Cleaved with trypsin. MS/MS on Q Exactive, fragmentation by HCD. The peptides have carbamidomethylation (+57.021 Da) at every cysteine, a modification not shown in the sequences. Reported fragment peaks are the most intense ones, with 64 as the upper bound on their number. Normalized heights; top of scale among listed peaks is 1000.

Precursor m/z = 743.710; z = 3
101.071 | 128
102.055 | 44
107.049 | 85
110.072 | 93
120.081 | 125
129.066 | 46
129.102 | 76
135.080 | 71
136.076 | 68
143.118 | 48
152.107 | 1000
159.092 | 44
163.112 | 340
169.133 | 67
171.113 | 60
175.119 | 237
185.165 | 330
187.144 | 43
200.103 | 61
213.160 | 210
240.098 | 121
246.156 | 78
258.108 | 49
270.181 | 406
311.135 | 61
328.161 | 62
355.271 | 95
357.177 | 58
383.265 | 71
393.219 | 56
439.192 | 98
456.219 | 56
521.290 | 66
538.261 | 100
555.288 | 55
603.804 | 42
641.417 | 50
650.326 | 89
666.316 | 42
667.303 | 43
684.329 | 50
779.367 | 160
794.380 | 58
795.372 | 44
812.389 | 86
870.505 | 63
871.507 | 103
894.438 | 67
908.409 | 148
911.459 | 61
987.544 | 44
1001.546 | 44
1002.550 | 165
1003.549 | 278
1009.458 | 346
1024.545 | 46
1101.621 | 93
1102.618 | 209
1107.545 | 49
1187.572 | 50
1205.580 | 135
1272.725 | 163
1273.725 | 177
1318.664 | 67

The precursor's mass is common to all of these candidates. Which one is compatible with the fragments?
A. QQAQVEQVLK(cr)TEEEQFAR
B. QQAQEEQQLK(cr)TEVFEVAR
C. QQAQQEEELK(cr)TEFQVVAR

A
Tally of matched b and y ions: 15 for A, 4 for B and 4 for C.

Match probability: 0.99
Fragment matches: 1009.458 is y8 | 175.119 is y1 | 779.367 is y6 | 908.409 is y7 | 1205.580 is y9 | 101.071 is a1 | 120.081 is Imm-F | 240.098 is b2-17 | 538.261 is b5-17 | 439.192 is b4-17 | 650.326 is y5 | 812.389 is b7 | 246.156 is y2 | 894.438 is b8-17 | 1318.664 is y10 | 328.161 is b3 | 911.459 is b8 | 311.135 is b3-17 | 357.177 is int QVE | 794.380 is b7-18 | 456.219 is b4 | 555.288 is b5 | 1187.572 is y9-18 | 684.329 is b6 | 1024.545 is b9 | 102.055 is Imm-E | 667.303 is b6-17 | 666.316 is b6-18